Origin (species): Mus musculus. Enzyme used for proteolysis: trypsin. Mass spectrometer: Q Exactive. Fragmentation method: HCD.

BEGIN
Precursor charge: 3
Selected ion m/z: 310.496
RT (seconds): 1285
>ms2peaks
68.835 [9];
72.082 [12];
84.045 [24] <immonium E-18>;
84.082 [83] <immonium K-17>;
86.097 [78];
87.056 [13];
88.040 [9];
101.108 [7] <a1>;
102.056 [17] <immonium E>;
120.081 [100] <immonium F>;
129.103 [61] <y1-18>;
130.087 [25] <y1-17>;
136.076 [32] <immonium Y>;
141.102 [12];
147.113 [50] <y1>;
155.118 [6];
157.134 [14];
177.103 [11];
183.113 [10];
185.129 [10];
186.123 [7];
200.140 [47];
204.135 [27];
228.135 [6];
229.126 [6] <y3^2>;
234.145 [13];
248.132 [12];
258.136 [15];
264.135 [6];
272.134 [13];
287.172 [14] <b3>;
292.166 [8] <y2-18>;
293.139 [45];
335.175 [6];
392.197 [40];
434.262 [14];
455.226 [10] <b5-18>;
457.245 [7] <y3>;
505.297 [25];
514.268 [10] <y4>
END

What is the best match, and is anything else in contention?
KTGEGFYK
Confidence: 99%
Runners-up: none